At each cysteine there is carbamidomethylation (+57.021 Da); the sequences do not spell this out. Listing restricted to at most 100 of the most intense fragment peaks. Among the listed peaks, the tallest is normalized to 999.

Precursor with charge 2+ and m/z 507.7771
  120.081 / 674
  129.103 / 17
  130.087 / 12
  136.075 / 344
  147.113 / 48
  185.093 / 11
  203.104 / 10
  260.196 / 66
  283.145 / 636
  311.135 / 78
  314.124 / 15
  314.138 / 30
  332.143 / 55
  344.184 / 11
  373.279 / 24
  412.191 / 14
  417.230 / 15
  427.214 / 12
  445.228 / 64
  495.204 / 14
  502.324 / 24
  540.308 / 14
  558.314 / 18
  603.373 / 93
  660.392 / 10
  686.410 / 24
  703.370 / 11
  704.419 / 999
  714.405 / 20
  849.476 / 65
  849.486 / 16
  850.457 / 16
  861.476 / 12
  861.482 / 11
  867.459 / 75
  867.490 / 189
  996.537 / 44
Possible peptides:
#1 FYTTEILK: 0.99
PTMs: none | Calculated mass: 1013.5433 Da | Error: -3.6 ppm | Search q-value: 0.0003 | Protein: Prolactin-inducible protein homolog (PIP, P60989) | Precursor neutral mass: 1013.540 Da
Ions assigned: 120.081 [imm. F], 129.103 [y1-H2O], 130.087 [y1-NH3], 136.075 [imm. Y], 147.113 [y1], 185.093 [TT-H2O internal], 203.104 [TT internal], 260.196 [y2], 283.145 [a2], 311.135 [b2], 332.143 [TTE internal], 344.184 [TEI internal], 373.279 [y3], 412.191 [b3], 445.228 [TTEI internal], 502.324 [y4], 603.373 [y5], 686.410 [y6-H2O], 704.419 [y6], 849.476 [y7-H2O], 850.457 [y7-NH3], 867.490 [y7]

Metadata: Organisms in this study: Pan troglodytes and Pongo pygmaeus. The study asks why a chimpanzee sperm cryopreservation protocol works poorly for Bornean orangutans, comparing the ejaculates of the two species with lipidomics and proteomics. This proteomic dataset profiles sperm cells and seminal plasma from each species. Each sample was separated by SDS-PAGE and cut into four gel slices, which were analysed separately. Sample conditions: material: seminal plasma. The digestion used trypsin. Measured on Orbitrap Fusion.